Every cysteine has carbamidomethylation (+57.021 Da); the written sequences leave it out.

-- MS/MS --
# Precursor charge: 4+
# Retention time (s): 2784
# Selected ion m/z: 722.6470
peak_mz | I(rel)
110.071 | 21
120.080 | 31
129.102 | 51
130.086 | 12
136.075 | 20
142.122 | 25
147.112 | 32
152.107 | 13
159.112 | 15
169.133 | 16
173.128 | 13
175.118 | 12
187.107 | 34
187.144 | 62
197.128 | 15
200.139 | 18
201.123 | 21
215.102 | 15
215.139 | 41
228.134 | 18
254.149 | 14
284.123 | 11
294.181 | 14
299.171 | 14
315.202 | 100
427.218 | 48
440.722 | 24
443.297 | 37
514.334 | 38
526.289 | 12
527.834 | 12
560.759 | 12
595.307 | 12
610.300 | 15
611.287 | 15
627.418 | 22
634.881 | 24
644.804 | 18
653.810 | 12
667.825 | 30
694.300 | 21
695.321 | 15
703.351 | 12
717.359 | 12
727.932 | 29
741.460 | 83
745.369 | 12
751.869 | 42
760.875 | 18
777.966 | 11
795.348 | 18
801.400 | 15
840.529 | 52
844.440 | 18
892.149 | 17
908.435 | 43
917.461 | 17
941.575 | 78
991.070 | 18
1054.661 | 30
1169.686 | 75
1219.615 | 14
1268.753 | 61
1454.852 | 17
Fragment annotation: 147.112: y1, 315.202: y3, 443.297: y4, 514.334: y5, 627.418: y6, 741.460: y7, 840.529: y8, 941.575: y9, 1054.661: y10, 527.834: y10^2, 1169.686: y11, 1268.753: y12, 634.881: y12^2, 1454.852: y14, 727.932: y14^2, 215.139: b2, 908.435: b8, 1219.615: b11, 667.825: b12^2, 717.359: b13^2, 760.875: b14^2, 917.461: b17^2, 129.102: y1-H2O, 130.086: y1-NH3, 200.139: y2-H2O, 201.123: y2-NH3, 197.128: b2-H2O, 254.149: b3-H2O, 745.369: b7-CH4SO, 751.869: b14-H2O^2, 801.400: b15-H2O^2, 187.144: a2, 159.112: int(VS-CO), 187.107: int(VS), 215.102: int(DV), 228.134: int(NL), 299.171: int(NLA), 427.218: int(PTLD), 526.289: int(PTLDV)
Shortlist:
1) LTGM[Oxidation]SM[Oxidation]RVPTLDVSVVDLTVNLAKPAK: 99%
Chemical formula: C125H219N33O40S2; Order not shown by the fragments: L1-T2, G3-V8, P9-L11, P25-A26

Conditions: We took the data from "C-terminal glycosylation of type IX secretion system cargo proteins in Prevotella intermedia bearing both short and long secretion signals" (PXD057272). The specimen is from Prevotella intermedia ATCC 25611 = DSM 20706. Conditions of this sample: strain: ATCC 25611; medium: brain-heart infusion and tryptic soy broth with hemin, vitamin K and cysteine; time: 24 h growth. Proteins were subjected to digestion with trypsin. Run on Orbitrap Fusion Lumos.